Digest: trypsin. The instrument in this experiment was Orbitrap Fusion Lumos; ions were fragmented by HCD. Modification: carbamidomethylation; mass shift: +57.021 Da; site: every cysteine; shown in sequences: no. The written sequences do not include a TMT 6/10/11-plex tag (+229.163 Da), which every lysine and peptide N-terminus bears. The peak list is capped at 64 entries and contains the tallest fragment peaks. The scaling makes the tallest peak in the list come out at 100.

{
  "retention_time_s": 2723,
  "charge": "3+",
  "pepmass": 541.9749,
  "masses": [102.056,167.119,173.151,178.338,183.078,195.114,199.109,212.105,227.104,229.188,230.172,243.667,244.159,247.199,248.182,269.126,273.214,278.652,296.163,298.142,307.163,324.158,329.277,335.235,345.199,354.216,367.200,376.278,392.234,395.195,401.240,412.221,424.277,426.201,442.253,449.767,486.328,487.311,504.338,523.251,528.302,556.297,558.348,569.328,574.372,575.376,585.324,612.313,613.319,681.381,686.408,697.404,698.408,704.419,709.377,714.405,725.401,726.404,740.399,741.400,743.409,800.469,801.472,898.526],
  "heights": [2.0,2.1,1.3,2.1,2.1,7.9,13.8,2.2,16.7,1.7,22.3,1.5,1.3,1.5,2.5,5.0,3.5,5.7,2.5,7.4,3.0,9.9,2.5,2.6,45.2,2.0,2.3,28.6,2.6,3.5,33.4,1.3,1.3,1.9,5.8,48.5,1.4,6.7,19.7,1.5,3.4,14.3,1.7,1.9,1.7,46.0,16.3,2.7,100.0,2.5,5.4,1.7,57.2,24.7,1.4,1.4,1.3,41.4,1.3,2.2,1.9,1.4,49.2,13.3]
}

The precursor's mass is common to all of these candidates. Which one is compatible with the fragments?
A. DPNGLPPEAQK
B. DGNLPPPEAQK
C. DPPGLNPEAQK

DPNGLPPEAQK (A).

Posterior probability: 0.99
Peak annotations: 376.278 -> y1 +K; 504.338 -> y2 +Q; 575.376 -> y3 +A; 704.419 -> y4 +E; 801.472 -> y5 +P; 401.240 -> y5(2+); 898.526 -> y6 +P; 449.767 -> y6(2+); 345.199 -> b1 +D; 442.253 -> b2 +P; 556.297 -> b3 +N; 613.319 -> b4 +G; 726.404 -> b5 +L; 486.328 -> y2-H2O; 487.311 -> y2-NH3; 244.159 -> y2-NH3(2+); 558.348 -> y3-NH3; 686.408 -> y4-H2O; 392.234 -> y5-H2O(2+); 709.377 -> b5-NH3; 528.302 -> a3; 585.324 -> a4; 698.408 -> a5; 167.119 -> int PP-CO; 195.114 -> int PP; 199.109 -> int PE-CO; 212.105 -> int PN; 227.104 -> int PE; 269.126 -> int PNG; 298.142 -> int PEA; 324.158 -> int PPE; 395.195 -> int PPEA; 426.201 -> int PEAQ; 523.251 -> int PPEAQ; 102.056 -> immonium E; 230.172 -> whole tag